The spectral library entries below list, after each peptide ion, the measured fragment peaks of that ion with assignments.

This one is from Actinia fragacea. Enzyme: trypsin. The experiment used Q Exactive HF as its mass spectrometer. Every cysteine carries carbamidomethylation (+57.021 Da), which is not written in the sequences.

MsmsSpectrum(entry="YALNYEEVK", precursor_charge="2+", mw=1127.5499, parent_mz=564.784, mz_values=[101.071, 102.055, 110.071, 119.049, 120.081, 129.102, 130.086, 133.043, 136.076, 143.118, 145.097, 147.112, 157.133, 158.092, 172.071, 173.092, 173.128, 175.119, 185.128, 201.123, 207.112, 215.139, 227.102, 228.134, 231.112, 235.107, 243.134, 244.165, 246.181, 249.123, 249.159, 259.107, 270.119, 274.103, 290.112, 294.181, 305.161, 305.180, 320.124, 322.187, 335.135, 345.177, 357.213, 375.223, 391.233, 393.248, 407.155, 422.155, 504.265, 517.307, 536.199, 547.288, 608.282, 643.376, 667.328, 680.372, 723.309, 756.463, 764.343, 781.370, 793.457, 852.365, 894.455, 965.492], intensity_values=[4.1, 7.2, 7.2, 3.2, 25.4, 22.4, 8.2, 3.3, 100.0, 3.4, 3.8, 18.4, 5.3, 5.2, 5.3, 2.8, 2.9, 20.0, 3.2, 2.9, 47.8, 3.5, 3.2, 6.3, 11.5, 31.1, 6.1, 5.9, 10.5, 6.5, 6.0, 3.3, 3.3, 13.4, 3.2, 3.1, 13.8, 2.8, 6.0, 47.3, 4.9, 4.0, 5.0, 5.3, 10.2, 2.9, 3.2, 5.2, 6.9, 3.9, 5.6, 4.2, 5.0, 9.7, 12.1, 16.3, 5.7, 6.6, 5.4, 20.9, 6.5, 5.2, 29.1, 15.9], assignment=["", "imm(E)", "", "", "", "y1-H2O", "y1-NH3", "", "imm(Y)", "", "", "y1", "int(AL-CO)", "", "", "", "", "", "int(AL)", "", "a2", "", "", "int(LN)", "", "b2", "", "", "y2", "", "", "", "", "", "", "", "", "", "", "", "", "", "y3-H2O", "y3", "", "", "int(NYE)", "int(YEE)", "y4", "", "int(NYEE)", "", "", "", "y5", "", "", "", "y6-NH3", "y6", "", "", "y7", "y8"])
How sure: 0.99

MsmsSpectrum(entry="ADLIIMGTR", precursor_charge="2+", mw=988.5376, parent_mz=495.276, mz_values=[101.071, 102.055, 104.053, 110.071, 115.086, 120.081, 129.102, 130.050, 130.086, 133.043, 136.075, 141.065, 147.112, 158.092, 159.076, 159.091, 169.133, 175.118, 181.060, 183.112, 185.164, 187.070, 187.143, 197.128, 199.071, 199.179, 200.139, 201.122, 209.883, 209.896, 215.138, 216.097, 217.081, 227.065, 227.174, 241.081, 245.076, 254.149, 271.176, 272.159, 288.202, 300.154, 316.160, 333.187, 356.108, 363.119, 367.233, 371.202, 374.118, 413.238, 416.259, 464.226, 486.264, 503.292, 515.317, 516.320, 546.295, 577.310, 616.374, 690.393, 727.403, 745.417, 776.384, 803.482], intensity_values=[7.8, 35.4, 7.6, 7.2, 9.0, 22.7, 17.6, 7.7, 5.3, 15.1, 15.5, 10.9, 10.9, 7.2, 9.0, 5.5, 5.5, 31.3, 8.7, 5.9, 10.4, 13.6, 7.5, 13.3, 12.8, 17.9, 6.3, 9.2, 4.8, 9.6, 12.7, 5.7, 8.1, 15.2, 7.7, 8.6, 13.4, 7.4, 6.1, 7.8, 14.4, 52.5, 7.9, 19.9, 7.0, 5.7, 7.9, 14.7, 6.2, 5.8, 9.2, 47.7, 5.0, 57.8, 8.0, 8.6, 5.3, 100.0, 28.0, 50.4, 5.9, 18.0, 12.0, 12.0], assignment=["", "", "imm(M)", "", "", "", "", "", "", "", "", "", "", "y1-NH3", "a2", "", "", "y1", "", "", "", "b2", "", "", "", "", "", "", "", "", "", "", "", "", "", "", "", "", "", "a3", "", "b3", "y3-NH3", "y3", "", "", "", "", "", "b4", "", "y4", "prec-H2O²⁺", "", "", "", "", "y5", "", "y6", "", "", "", "y7"])
How sure: 0.99

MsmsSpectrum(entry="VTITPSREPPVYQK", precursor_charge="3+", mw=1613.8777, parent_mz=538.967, mz_values=[101.071, 110.071, 120.081, 128.107, 129.102, 130.086, 136.075, 147.112, 155.117, 171.112, 173.128, 175.118, 183.112, 187.143, 201.123, 210.231, 215.138, 219.115, 228.134, 240.097, 244.164, 247.110, 257.160, 258.144, 260.196, 272.171, 275.170, 279.133, 292.129, 298.139, 362.136, 369.175, 438.233, 507.284, 525.302, 600.820, 617.358, 619.354, 629.330, 651.343, 695.354, 699.378, 707.885, 716.427, 731.404, 747.411, 758.409, 758.909, 763.408, 808.436, 831.456, 834.425, 849.410, 864.455, 876.449, 926.468, 940.503, 963.485, 977.548, 1027.516, 1078.578, 1140.595, 1200.631, 1241.648], intensity_values=[21.9, 14.0, 27.7, 32.6, 100.0, 23.4, 64.5, 58.3, 19.2, 14.7, 77.7, 13.9, 18.2, 52.6, 53.1, 15.1, 28.0, 52.1, 12.8, 9.3, 13.2, 13.8, 10.0, 25.2, 10.1, 23.4, 14.6, 19.1, 10.5, 9.5, 12.1, 9.7, 23.8, 14.5, 9.6, 72.1, 16.8, 53.0, 9.7, 53.2, 11.5, 10.8, 37.9, 10.8, 14.7, 10.3, 37.3, 39.9, 17.8, 13.0, 41.3, 15.4, 17.8, 13.5, 13.9, 9.4, 9.6, 19.9, 10.5, 10.9, 10.1, 9.9, 26.2, 10.7], assignment=["imm(Q)", "", "", "", "y1-H2O", "y1-NH3", "imm(Y)", "y1", "", "", "a2", "", "b2-H2O", "", "b2", "", "", "", "", "", "", "", "y2-H2O", "y2-NH3", "", "", "y2", "", "", "", "", "", "y3", "", "", "y10²⁺", "", "", "", "y11²⁺", "", "y12-NH3²⁺", "y12²⁺", "", "y6", "", "y13²⁺", "y13²⁺+i", "", "", "", "", "", "", "", "", "", "", "", "", "b10", "", "y10", ""])
How sure: 0.99

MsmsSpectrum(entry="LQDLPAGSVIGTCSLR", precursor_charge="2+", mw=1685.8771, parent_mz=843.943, mz_values=[100.482, 112.149, 120.081, 129.102, 131.117, 136.075, 139.561, 147.112, 152.355, 175.118, 177.198, 180.036, 202.463, 204.086, 211.143, 218.835, 219.112, 225.122, 226.118, 228.144, 242.149, 299.120, 303.555, 303.777, 316.168, 322.138, 333.176, 341.193, 357.176, 358.125, 442.264, 448.202, 468.282, 468.732, 470.255, 531.088, 591.244, 609.315, 693.333, 743.639, 806.419, 812.358, 826.436, 905.483, 925.448, 1049.534, 1112.992, 1120.564, 1158.618, 1183.887, 1216.600, 1217.628, 1243.226, 1339.628, 1355.676, 1445.725, 1455.321], intensity_values=[4.4, 4.2, 8.0, 15.9, 6.3, 13.9, 4.6, 7.9, 4.9, 12.5, 4.9, 4.3, 5.2, 7.3, 6.4, 5.8, 5.1, 5.0, 6.6, 4.6, 19.8, 5.2, 6.0, 10.4, 5.3, 4.5, 10.4, 5.8, 64.5, 5.0, 5.3, 7.0, 5.5, 6.1, 5.1, 4.4, 4.6, 8.7, 15.3, 5.0, 10.5, 9.5, 7.2, 5.3, 8.6, 15.6, 5.7, 5.5, 7.2, 5.6, 4.8, 100.0, 5.5, 5.4, 5.6, 8.6, 5.8], assignment=["", "", "", "", "", "", "", "", "", "y1", "", "", "", "", "int(LP)", "", "", "b2-NH3", "int(PAG)", "", "b2", "", "", "", "", "", "", "", "b3", "", "a4", "", "", "", "b4", "", "", "y12²⁺", "y6", "", "y7", "", "", "y8", "", "y10", "", "y11", "", "", "", "y12", "", "", "", "y14", ""])
How sure: 0.99

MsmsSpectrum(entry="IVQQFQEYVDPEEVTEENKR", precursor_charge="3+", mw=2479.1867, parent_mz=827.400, mz_values=[101.071, 120.081, 136.075, 171.076, 175.118, 185.164, 211.117, 213.159, 215.138, 227.102, 228.133, 239.113, 240.097, 243.133, 257.123, 258.107, 276.133, 306.143, 341.217, 356.144, 387.165, 404.191, 405.175, 421.170, 469.276, 471.170, 515.221, 546.296, 615.799, 644.264, 667.349, 673.312, 675.336, 689.356, 722.845, 723.343, 751.344, 776.386, 804.374, 804.876, 830.363, 868.898, 873.441, 875.452, 908.452, 923.922, 924.445, 924.918, 993.427, 1004.499, 1006.459, 1006.958, 1020.434, 1126.004, 1140.497, 1223.638, 1230.591, 1241.591, 1257.576, 1342.545, 1345.619, 1413.590, 1444.689, 1607.744], intensity_values=[37.2, 27.4, 42.9, 13.5, 18.8, 57.8, 20.6, 23.6, 26.3, 13.6, 17.2, 10.4, 21.0, 38.1, 32.1, 13.9, 26.1, 10.2, 30.0, 10.4, 19.0, 14.4, 11.0, 11.7, 11.1, 10.4, 11.0, 14.2, 92.1, 14.7, 14.4, 28.4, 15.9, 10.5, 10.7, 13.9, 13.7, 55.2, 18.1, 19.6, 11.3, 20.4, 11.5, 22.0, 22.4, 11.9, 41.7, 14.6, 19.8, 25.1, 15.2, 20.5, 10.5, 18.0, 22.3, 13.5, 100.0, 10.9, 13.4, 14.9, 43.5, 25.6, 13.1, 10.5], assignment=["imm(Q)", "imm(F)", "imm(Y)", "", "y1", "a2", "", "b2", "", "int(PE)", "int(VQ)", "", "int(QE-H2O)", "", "int(QQ)", "int(QE)", "int(QF)", "", "b3", "int(PEE)", "int(FQE-H2O)", "int(QQF)", "int(FQE)", "int(QEY)", "b4", "int(DPEE)", "", "y4", "y10²⁺", "", "", "y11²⁺", "y5", "", "y12²⁺", "y12²⁺+i", "", "y6", "y13²⁺", "y13²⁺+i", "", "y14²⁺", "b7", "y7", "", "y15-H2O²⁺", "", "", "", "y8", "y16²⁺", "y16²⁺+i", "", "y18-NH3²⁺", "", "", "y10", "", "", "", "y11", "", "y12", "y13"])
How sure: 0.99

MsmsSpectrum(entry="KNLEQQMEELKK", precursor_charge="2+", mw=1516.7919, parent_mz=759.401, mz_values=[101.107, 129.102, 130.086, 136.075, 143.118, 147.113, 159.091, 171.113, 175.119, 226.118, 226.154, 228.134, 242.186, 243.145, 244.165, 260.196, 275.207, 284.195, 288.202, 312.155, 316.128, 330.165, 356.228, 357.248, 361.243, 385.088, 385.149, 385.207, 388.291, 399.223, 403.161, 444.281, 470.239, 476.271, 482.260, 485.272, 488.248, 498.233, 500.270, 561.779, 567.349, 585.357, 589.354, 595.341, 613.354, 637.273, 695.352, 724.300, 741.383, 741.448, 750.393, 750.891, 829.415, 905.475, 1001.463, 1016.506, 1033.530, 1130.502, 1162.573, 1243.598, 1275.668, 1371.679, 1372.682, 1389.695], intensity_values=[10.0, 100.0, 9.4, 8.7, 12.0, 19.6, 14.9, 17.7, 9.5, 7.1, 10.4, 5.6, 7.5, 5.7, 97.9, 11.4, 13.1, 6.2, 16.6, 7.0, 21.3, 9.5, 6.7, 8.7, 19.9, 6.8, 24.6, 6.8, 10.3, 11.0, 37.3, 25.6, 8.1, 22.7, 26.5, 7.1, 7.5, 15.5, 43.1, 6.8, 5.8, 8.8, 22.8, 7.9, 7.0, 6.6, 16.7, 12.4, 5.8, 16.4, 12.3, 26.5, 7.4, 6.7, 6.7, 6.5, 8.0, 17.6, 21.8, 22.8, 18.3, 6.1, 8.0, 16.0], assignment=["a1", "y1-H2O", "y1-NH3", "", "", "y1", "", "", "", "b2-NH3", "", "", "", "b2", "", "", "y2", "", "", "", "", "", "b3", "", "", "", "", "", "y3", "", "", "", "", "", "", "b4", "", "", "int(EELK)", "", "", "", "", "", "", "", "y11²⁺", "", "b6", "", "prec-H2O²⁺", "prec-NH3²⁺", "", "y7", "b8", "y8-NH3", "y8", "b9", "y9", "b10", "y10", "b11", "y11-NH3", "y11"])
How sure: 0.99